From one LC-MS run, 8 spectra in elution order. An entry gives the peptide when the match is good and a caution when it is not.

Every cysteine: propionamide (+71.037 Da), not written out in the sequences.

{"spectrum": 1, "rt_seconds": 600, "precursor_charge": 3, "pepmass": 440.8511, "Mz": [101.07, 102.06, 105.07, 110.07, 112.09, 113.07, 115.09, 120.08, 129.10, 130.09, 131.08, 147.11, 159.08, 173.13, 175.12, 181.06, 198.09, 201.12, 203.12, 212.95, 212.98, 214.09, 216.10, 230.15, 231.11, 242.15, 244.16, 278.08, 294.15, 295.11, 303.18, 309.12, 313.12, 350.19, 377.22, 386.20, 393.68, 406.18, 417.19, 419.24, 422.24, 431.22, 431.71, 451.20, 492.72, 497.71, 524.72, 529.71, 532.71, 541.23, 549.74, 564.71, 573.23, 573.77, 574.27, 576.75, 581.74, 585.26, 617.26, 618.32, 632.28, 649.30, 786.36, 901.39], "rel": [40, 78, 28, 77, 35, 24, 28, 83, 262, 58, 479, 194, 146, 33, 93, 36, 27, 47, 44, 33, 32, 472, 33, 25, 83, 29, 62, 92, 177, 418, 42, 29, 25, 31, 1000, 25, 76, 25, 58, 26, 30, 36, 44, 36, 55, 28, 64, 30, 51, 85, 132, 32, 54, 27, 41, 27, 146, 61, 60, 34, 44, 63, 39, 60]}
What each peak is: 175.12 = y1, 303.18 = y2, 649.30 = y4, 786.36 = y5, 393.68 = y5(2+), 901.39 = y6, 451.20 = y6(2+), 524.72 = y7(2+), 581.74 = y8(2+), 617.26 = y9(2+), 159.08 = b2, 632.28 = y4-NH3, 492.72 = y7-CH4SO(2+), 549.74 = y8-CH4SO(2+), 573.23 = y8-NH3(2+), 585.26 = y9-CH4SO(2+), 564.71 = b9-H2O(2+), 131.08 = a2, 101.07 = imm Q, 110.07 = imm H, 112.09 = imm R-NH3
Call: SANM[Oxidation]DHW[Dioxidation]QQR (90%)
Mods: oxidation on M4 and dioxidation on W7
Calculated mass: 1319.5313 Da
Error: +0.1 ppm
Intensity explained: 31%
Bonds covered: 8 of 9
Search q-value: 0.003

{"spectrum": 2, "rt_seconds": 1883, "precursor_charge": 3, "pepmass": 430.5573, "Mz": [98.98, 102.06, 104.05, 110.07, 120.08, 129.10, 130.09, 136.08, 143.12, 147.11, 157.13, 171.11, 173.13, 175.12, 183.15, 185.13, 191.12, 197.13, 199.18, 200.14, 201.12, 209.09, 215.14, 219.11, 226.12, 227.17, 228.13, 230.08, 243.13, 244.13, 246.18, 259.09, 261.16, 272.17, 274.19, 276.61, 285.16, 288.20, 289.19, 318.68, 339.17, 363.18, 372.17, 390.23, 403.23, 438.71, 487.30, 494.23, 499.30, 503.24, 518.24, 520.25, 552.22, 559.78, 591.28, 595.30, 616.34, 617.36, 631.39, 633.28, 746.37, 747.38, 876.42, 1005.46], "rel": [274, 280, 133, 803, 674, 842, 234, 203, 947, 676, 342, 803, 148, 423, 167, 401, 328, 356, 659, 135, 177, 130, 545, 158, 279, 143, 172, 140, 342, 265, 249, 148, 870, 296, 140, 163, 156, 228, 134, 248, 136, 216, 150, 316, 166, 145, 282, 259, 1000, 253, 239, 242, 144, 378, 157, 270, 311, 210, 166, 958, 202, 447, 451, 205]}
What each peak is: 175.12 = y1, 272.17 = y2, 487.30 = y4, 616.34 = y5, 747.38 = y6, 876.42 = y7, 438.71 = y7(2+), 1005.46 = y8, 503.24 = y8(2+), 559.78 = y9(2+), 595.30 = y10(2+), 171.11 = b2, 494.23 = y8-H2O(2+), 143.12 = a2, 372.17 = int(LEE), 102.06 = imm E, 104.05 = imm M
Call: VALEEMESKPR with an M+1 precursor (99%)
Mods: none
Calculated mass: 1287.6493 Da
Intensity explained: 29%
Bonds covered: 9 of 10
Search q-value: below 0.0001
From protein: Ubiquitin protein ligase E3 component n-recognin 4 (UBR4, A0AAA9TU63)
Species: Bos taurus

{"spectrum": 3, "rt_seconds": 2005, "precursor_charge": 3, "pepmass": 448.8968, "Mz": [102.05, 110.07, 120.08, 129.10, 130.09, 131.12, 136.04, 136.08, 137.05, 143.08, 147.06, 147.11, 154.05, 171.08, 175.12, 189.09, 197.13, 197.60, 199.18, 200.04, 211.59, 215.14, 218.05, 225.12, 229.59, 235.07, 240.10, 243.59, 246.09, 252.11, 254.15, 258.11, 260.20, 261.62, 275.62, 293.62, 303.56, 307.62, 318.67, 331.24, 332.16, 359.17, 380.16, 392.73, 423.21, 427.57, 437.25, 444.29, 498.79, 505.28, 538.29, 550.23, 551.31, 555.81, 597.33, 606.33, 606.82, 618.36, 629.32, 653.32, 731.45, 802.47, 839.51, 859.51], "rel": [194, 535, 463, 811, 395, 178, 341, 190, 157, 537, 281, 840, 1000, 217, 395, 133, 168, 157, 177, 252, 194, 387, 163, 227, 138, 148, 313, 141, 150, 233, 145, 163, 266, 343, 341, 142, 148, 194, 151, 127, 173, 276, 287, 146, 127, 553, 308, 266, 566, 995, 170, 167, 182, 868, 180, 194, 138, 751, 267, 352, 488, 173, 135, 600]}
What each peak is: 147.11 = y1, 260.20 = y2, 505.28 = y4, 618.36 = y5, 731.45 = y6, 859.51 = y8, 498.79 = y9(2+), 555.81 = y11(2+), 629.32 = y12(2+), 235.07 = b2, 243.59 = b5(2+), 307.62 = b7(2+), 129.10 = y1-H2O, 130.09 = y1-NH3, 597.33 = y12-CH4SO(2+), 171.08 = b2-CH4SO, 427.57 = parent-CH4SO(3+), 252.11 = int(GGH), 359.17 = int(ICA), 110.07 = imm H
Call: SM[Oxidation]GGHGALICALK (99%)
Mods: oxidation on M2
Calculated mass: 1343.6690 Da
Error: -0.3 ppm
Intensity explained: 47%
Bonds covered: 9 of 12
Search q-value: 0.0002
From protein: S-formylglutathione hydrolase (ESD, Q08E20)
Species: Bos taurus

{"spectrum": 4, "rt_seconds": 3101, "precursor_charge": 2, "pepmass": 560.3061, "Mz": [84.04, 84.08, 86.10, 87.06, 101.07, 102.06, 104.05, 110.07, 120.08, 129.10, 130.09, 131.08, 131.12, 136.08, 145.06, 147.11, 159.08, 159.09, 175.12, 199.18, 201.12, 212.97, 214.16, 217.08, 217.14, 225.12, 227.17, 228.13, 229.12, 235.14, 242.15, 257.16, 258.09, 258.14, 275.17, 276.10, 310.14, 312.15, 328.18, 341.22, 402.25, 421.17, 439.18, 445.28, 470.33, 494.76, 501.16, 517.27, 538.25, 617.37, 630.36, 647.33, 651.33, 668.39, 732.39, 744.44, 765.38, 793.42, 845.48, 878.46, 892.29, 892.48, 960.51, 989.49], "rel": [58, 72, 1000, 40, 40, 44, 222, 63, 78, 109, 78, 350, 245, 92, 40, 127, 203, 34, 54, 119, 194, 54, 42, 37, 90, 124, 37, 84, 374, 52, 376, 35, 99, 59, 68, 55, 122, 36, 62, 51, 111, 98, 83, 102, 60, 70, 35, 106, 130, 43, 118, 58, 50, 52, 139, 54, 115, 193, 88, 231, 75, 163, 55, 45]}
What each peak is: 147.11 = y1, 310.14 = y2, 439.18 = y3, 538.25 = y4, 651.33 = y5, 765.38 = y6, 878.46 = y7, 242.15 = b2, 129.10 = y1-H2O, 130.09 = y1-NH3, 421.17 = y3-H2O, 989.49 = y8-NH3, 494.76 = y8-H2O(2+), 225.12 = b2-NH3, 214.16 = a2, 341.22 = int(LNI), 84.04 = imm E-H2O, 84.08 = imm K-NH3, 86.10 = imm L/I, 87.06 = imm N, 101.07 = imm Q, 102.06 = imm E, 104.05 = imm M
Call: LQLNIVEM[Dioxidation]K (90%)
Mods: dioxidation on M8
Calculated mass: 1118.6005 Da
Error: -2.6 ppm
Intensity explained: 45%
Bonds covered: 7 of 8
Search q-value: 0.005
From protein: N(G),N(G)-dimethylarginine dimethylaminohydrolase 1 (DDAH1, P56965)
Species: Bos taurus

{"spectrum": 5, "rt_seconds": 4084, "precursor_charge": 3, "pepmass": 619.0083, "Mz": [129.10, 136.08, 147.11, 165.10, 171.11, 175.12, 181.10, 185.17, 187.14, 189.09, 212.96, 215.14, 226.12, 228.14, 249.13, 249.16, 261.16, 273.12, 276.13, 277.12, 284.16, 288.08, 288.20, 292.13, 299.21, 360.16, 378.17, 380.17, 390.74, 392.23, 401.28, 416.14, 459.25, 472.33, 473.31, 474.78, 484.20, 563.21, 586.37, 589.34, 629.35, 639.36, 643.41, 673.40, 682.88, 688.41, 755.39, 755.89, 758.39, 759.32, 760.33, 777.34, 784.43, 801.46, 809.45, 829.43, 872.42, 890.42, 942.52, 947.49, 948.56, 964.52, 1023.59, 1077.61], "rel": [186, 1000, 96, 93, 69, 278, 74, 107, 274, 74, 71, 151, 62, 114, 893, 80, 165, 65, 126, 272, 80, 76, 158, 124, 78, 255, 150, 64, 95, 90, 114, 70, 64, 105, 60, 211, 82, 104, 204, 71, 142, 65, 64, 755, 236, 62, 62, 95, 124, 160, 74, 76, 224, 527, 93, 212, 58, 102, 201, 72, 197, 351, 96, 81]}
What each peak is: 147.11 = y1, 261.16 = y2, 643.41 = y6, 390.74 = y7(2+), 948.56 = y9, 474.78 = y9(2+), 639.36 = y12(2+), 682.88 = y13(2+), 277.12 = b2, 378.17 = b3, 129.10 = y1-H2O, 360.16 = b3-H2O, 249.13 = a2, 589.34 = int(PAHAVL)
Call: M[Dioxidation]LTLSTLDPAHAVLVNK (85%)
Mods: dioxidation on M1
Calculated mass: 1853.9921 Da
Error: +5.9 ppm
Intensity explained: 28%
Bonds covered: 9 of 16
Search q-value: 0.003

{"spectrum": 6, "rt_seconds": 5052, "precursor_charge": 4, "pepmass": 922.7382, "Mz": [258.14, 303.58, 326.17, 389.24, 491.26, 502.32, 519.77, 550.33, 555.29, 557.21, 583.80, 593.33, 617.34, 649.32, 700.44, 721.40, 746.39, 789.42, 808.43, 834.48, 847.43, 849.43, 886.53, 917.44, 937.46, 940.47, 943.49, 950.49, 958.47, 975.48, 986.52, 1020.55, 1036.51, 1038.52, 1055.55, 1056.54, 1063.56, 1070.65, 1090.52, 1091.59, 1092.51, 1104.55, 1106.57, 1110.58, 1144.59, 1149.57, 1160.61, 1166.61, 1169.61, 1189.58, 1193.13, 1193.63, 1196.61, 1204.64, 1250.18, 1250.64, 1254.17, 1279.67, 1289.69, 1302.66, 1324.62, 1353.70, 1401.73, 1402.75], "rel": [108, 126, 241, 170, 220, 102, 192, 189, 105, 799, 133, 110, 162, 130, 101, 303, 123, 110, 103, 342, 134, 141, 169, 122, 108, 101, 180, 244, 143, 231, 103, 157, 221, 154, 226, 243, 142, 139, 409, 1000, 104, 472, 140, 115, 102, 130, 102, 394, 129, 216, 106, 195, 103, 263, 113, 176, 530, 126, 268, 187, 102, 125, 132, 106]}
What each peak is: 389.24 = y3, 502.32 = y4, 617.34 = y5, 746.39 = y6, 847.43 = y7, 975.48 = y8, 1090.52 = y9, 1189.58 = y10, 1302.66 = y11, 1401.73 = y12, 1055.55 = y20(2+), 1204.64 = y23(2+), 1289.69 = y25(2+), 1353.70 = y27(2+), 550.33 = b5, 721.40 = b8, 834.48 = b9, 491.26 = b10(2+), 1038.52 = b11, 519.77 = b11(2+), 555.29 = b12(2+), 1166.61 = b13, 583.80 = b13(2+), 1279.67 = b14, 789.42 = b17(2+), 1193.13 = b26(2+), 258.14 = y2-H2O, 958.47 = y8-NH3, 940.47 = y17-NH3(2+), 1160.61 = y22-NH3(2+), 1193.63 = b26(2+) M+1
Call: HVTVIGGGLM[Oxidation]GAGIAQVAAATGHTVVLVDQTEDILEK with an M+1 precursor (90%)
Mods: oxidation on M10
Calculated mass: 3685.9349 Da
Intensity explained: 46%
Bonds covered: 19 of 36

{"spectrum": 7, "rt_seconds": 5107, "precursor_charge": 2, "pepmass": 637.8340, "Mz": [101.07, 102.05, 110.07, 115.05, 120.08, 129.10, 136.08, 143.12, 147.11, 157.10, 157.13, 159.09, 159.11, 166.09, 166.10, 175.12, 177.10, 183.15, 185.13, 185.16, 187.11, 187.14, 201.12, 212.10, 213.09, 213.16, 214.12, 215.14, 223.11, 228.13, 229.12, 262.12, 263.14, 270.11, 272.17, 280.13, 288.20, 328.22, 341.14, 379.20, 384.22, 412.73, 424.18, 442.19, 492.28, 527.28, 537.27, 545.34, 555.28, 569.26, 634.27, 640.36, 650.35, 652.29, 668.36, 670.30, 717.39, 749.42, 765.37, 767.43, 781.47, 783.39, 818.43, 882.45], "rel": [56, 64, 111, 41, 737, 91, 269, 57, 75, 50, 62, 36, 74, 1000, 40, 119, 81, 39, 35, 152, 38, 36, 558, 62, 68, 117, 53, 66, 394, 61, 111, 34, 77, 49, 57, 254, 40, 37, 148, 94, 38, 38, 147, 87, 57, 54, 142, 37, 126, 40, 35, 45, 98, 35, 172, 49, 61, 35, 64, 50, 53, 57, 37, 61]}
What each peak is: 166.09 = y1, 223.11 = y2, 280.13 = y3, 379.20 = y4, 492.28 = y5, 229.12 = b2, 569.26 = b6, 670.30 = b7, 783.39 = b8, 262.12 = y3-H2O, 652.29 = b7-H2O, 765.37 = b8-H2O, 201.12 = a2, 115.05 = int(GG), 129.10 = int(VG-CO), 157.10 = int(VG), 185.16 = int(LV-CO), 187.14 = int(TI-CO), 213.09 = int(PD), 213.16 = int(LV), 214.12 = int(VGG), 215.14 = int(TI), 270.11 = int(PDG), 328.22 = int(TIL), 341.14 = int(PDGA), 442.19 = int(PDGAT), 555.28 = int(PDGATI), 120.08 = imm F
Call: DIPDGATILVGGF (99%)
Mods: none
Calculated mass: 1273.6554 Da
Error: -1.5 ppm
Intensity explained: 64%
Bonds covered: 8 of 12
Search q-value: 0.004
From protein: Succinyl-CoA:3-ketoacid-coenzyme A transferase (OXCT1, A0A3Q1LIX4)
Species: Bos taurus

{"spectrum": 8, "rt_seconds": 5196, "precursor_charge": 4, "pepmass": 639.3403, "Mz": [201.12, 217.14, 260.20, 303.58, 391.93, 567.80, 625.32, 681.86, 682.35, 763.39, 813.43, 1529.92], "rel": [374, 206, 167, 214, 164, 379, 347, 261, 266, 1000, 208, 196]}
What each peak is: 567.80 = y9(2+), 625.32 = y10(2+), 681.86 = y11(2+), 763.39 = y12(2+), 682.35 = y11(2+) M+1
Call: AFGLQAIDLVYIDFRDEEGLLR with an M+1 precursor (60%)

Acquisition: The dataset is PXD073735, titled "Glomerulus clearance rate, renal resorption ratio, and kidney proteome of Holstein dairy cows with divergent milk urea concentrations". Organism of origin: Bos taurus. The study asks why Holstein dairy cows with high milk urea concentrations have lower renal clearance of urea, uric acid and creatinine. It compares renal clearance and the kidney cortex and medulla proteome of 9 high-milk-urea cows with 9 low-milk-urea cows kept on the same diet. Sample details: strain: German Holstein; material: kidney cortex and medulla; medium: total mixed ration, 15% crude protein. Protease used: trypsin. Instrument used: Q Exactive HF.